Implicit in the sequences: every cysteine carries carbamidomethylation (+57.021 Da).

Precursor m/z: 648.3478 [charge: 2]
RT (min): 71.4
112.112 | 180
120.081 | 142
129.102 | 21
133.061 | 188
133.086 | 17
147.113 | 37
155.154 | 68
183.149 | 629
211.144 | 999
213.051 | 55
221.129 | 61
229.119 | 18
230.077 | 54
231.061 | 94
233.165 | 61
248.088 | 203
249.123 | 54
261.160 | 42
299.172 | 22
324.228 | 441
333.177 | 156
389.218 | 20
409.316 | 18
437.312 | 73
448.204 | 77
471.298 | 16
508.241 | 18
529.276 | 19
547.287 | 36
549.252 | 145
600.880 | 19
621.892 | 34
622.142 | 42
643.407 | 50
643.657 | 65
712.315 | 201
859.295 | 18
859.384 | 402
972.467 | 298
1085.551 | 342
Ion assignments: y1 +K (147.113), y3 +GE (333.177), y4 +D (448.204), y5 +T (549.252), y6 +Y (712.315), y7 +F (859.384), y8 +L (972.467), y9 +L (1085.551), b2 +[Delta:H(2)C(2)]-IA (211.144), b3 +L (324.228), b4 +L (437.312), y1-18 (129.102), a1 (112.112), a2 (183.149), a4 (409.316), int(LF-28) (233.165), int(LF) (261.160), immonium F (120.081)
Hits:
- [Delta:H(2)C(2)]-IALLFYTDGEK	strong
Modifications: an acetaldehyde adduct on the N-terminus
Monoisotopic mass: 1294.6809 Da
Precursor mass error: +0.1 ppm
Matched intensity: 78%
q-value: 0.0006
Neutral mass: 1294.681 Da

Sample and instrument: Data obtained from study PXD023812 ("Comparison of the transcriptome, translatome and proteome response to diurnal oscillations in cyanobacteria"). The sample material stems from Synechocystis sp. PCC 6803 substr. GT-I. Digestion of the proteins employed trypsin. MS instrument: Q Exactive HF | fragmentation: HCD.